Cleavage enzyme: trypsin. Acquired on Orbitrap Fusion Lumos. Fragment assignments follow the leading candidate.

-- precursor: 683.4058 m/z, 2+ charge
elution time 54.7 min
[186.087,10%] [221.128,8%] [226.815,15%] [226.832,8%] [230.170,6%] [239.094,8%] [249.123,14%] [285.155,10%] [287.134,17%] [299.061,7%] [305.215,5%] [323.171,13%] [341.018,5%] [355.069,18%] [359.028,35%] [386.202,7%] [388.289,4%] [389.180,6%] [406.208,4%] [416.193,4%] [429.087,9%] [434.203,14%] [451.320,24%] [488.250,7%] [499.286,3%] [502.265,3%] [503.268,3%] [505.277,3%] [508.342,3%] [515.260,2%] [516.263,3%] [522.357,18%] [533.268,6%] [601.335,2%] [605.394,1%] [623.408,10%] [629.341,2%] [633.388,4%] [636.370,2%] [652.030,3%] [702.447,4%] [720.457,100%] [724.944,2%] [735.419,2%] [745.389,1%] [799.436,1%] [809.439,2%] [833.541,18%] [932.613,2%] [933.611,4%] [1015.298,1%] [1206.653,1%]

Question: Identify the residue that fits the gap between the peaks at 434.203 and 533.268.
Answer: The spacing comes out at 99.065. That corresponds to valine (V), residue mass 99.068.

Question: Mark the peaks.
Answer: 451.320 -> y1+ +K[TMTpro]; 522.357 -> y2+ +A; 623.408 -> y3+ +T; 720.457 -> y4+ +P; 833.541 -> y5+ +L; 932.613 -> y6+ +V; 249.123 -> b2+ +FT; 434.203 -> b4+ +GQ; 533.268 -> b5+ +V; 605.394 -> y3-H2O+; 702.447 -> y4-H2O+; 416.193 -> b4-H2O+; 515.260 -> b5-H2O+; 221.128 -> a2+; 406.208 -> a4+; 505.277 -> a5+; 186.087 -> int GQ; 285.155 -> int GQV; 287.134 -> int TGQ; 386.202 -> int TGQV; 305.215 -> intact tag

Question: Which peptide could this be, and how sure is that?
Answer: FTGQVLPTAK[TMTpro] (99%)

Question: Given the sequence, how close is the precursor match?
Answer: A theoretical m/z of 683.4067 puts the error at -1.3 ppm.